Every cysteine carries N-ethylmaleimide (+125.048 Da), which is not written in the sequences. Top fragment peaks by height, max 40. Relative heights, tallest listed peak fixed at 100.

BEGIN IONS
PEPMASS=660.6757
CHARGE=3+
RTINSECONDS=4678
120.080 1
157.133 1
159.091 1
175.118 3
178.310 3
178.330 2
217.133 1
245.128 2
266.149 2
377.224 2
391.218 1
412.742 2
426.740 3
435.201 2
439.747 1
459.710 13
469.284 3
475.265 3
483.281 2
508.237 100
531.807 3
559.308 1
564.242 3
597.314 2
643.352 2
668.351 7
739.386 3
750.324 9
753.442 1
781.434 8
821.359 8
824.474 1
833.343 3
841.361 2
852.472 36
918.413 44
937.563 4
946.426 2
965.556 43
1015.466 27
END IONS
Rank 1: LAQFHALALPPAWEMER
Probability correct: 99%
Lower-ranked matches: none found
Modifications: none | Monoisotopic mass: 1979.0087 Da | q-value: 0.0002 | Order not shown by the fragments: L1-H5, M15-E16
Fragment matches: 120.080 = immonium F, 157.133 = a2, 159.091 = immonium W, 175.118 = y1, 266.149 = internal PPA, 391.218 = b7^2+, 426.740 = b8^2+, 435.201 = y3, 459.710 = y7^2+, 483.281 = b9^2+, 508.237 = y8^2+, 531.807 = b10^2+, 564.242 = y4, 597.314 = b5, 668.351 = b6, 750.324 = y5, 753.442 = a7, 781.434 = b7, 821.359 = y6, 824.474 = a8, 852.472 = b8, 918.413 = y7, 937.563 = a9, 965.556 = b9, 1015.466 = y8

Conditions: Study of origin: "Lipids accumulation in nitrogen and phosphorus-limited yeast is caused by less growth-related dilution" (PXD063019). Organisms in this study: Yarrowia lipolytica and Rhodotorula toruloides. The sample: strain: IFO0880; material: cells; method: label-free data-dependent acquisition, Orbitrap Fusion Lumos. The proteins were cleaved with trypsin. The data were collected using HCD fragmentation.